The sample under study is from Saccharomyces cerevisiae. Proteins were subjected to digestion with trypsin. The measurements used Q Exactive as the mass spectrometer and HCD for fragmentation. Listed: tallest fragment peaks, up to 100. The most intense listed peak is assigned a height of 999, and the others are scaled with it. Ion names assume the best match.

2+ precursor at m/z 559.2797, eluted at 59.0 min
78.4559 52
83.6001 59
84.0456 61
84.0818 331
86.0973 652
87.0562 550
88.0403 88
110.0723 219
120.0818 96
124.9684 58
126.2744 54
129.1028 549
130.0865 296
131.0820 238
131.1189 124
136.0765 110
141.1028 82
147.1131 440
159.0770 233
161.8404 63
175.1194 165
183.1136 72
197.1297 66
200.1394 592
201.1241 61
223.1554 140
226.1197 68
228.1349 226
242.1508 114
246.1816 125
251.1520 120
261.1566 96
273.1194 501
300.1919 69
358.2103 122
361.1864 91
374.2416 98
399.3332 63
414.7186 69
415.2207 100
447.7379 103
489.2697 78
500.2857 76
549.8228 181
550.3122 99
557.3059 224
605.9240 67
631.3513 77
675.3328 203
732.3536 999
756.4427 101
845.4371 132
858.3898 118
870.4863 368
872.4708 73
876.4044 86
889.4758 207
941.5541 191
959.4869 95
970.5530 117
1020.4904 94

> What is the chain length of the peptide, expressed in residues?
It contains 11 residues.

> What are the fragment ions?
  147.1131 y(1)
  261.1566 y(2)
  374.2416 y(3)
  489.2697 y(4)
  675.3328 y(6)
  732.3536 y(7)
  845.4371 y(8)
  959.4869 y(9)
  159.0770 b(2)
  273.1194 b(3)
  129.1028 y(1)-H2O
  130.0865 y(1)-NH3
  131.0820 a(2)
  228.1349 internal-IGG
  84.0456 imm. E-H2O
  84.0818 imm. K-NH3
  86.0973 imm. L/I
  87.0562 imm. N
  88.0403 imm. D

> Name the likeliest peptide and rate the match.
SANIGGEDLNK
Certainty: confident, 99%
Alternatives: none

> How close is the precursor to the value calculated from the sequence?
The expected m/z is 559.2778, making the error +3.3 ppm.

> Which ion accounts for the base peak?
The peak at m/z 732.3536 comes from y(7), that is, the last 7 residues (GGEDLNK), charge 1+.

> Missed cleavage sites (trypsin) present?
Zero.

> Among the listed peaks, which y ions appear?
y1, y2, y3, y4, y6, y7, y8 and y9.